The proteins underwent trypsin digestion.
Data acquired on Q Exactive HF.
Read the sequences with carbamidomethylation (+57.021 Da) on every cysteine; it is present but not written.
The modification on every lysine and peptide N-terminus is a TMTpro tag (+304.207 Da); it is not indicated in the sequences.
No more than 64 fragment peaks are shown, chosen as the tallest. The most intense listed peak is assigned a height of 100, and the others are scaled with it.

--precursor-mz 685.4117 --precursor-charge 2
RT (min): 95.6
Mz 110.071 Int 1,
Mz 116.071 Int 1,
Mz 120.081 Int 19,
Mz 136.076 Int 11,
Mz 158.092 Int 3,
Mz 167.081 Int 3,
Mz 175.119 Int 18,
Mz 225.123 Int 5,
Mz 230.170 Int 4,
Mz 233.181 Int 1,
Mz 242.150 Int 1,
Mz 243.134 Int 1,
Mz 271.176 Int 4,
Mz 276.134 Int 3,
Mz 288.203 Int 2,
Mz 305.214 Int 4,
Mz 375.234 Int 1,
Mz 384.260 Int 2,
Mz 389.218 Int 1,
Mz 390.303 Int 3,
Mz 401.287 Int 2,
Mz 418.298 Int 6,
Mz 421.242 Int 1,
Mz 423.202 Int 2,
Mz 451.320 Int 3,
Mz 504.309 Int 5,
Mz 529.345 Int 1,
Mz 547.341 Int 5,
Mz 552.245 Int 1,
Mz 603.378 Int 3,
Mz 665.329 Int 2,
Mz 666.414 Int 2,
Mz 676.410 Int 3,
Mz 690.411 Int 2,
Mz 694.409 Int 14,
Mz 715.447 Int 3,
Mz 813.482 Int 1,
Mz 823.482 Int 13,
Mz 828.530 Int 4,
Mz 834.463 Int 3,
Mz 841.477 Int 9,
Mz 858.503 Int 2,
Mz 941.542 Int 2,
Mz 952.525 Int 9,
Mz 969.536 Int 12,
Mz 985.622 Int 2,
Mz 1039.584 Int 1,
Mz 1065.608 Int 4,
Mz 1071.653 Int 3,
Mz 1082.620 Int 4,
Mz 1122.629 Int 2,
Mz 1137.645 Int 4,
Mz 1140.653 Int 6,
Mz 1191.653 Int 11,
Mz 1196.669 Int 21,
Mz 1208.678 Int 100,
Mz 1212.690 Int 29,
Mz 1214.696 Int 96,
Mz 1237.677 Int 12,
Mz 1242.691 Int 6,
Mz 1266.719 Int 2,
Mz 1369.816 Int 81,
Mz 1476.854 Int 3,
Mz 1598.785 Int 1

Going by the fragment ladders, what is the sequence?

At charge 2+, a precursor m/z of 685.4117 gives a neutral mass of 1368.809 Da.

y series, read from the C-terminus, beginning at water plus a proton (19.018):
y1 175.119: +156.101 = R
y2 288.203: +113.084 = L/I
y3 401.287: +113.084 = L/I
y4 529.345: +128.058 = Q
y5 676.410: +147.065 = F
y6 823.482: +147.072 = F
y7 952.525: +129.043 = E
Last y ion to MH+: 417.29 = L/I with the terminal +304.21

b fragments, read from the N-terminus, starting with one proton (1.007):
b1 418.298: +417.291 = L/I with the terminal +304.21
b2 547.341: +129.043 = E
b3 694.409: +147.068 = F
b4 841.477: +147.068 = F
b5 969.536: +128.059 = Q
b6 1082.620: +113.084 = L/I
Interval from the last b ion to the full peptide (MH+ less H2O): 269.19 = possibly L/I + R (order not shown)

So the match is IEFFQLLR, and its mass works out to 1368.809 Da. The mass differences alone cannot distinguish L from I.

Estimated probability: 99%
Annotated peaks: imm. F 120.081; y1-NH3 158.092; y1 175.119; y2-NH3 271.176; y2 288.203; intact tag 305.214; y3-NH3 384.260; internal-FQL 389.218; a1 390.303; y3 401.287; b1 418.298; internal-FFQ 423.202; y4 529.345; b2 547.341; internal-EFFQ 552.245; a3 666.414; y5 676.410; b3 694.409; a4 813.482; y6 823.482; b4 841.477; a5 941.542; y7 952.525; b5 969.536; b6 1082.620; p 1369.816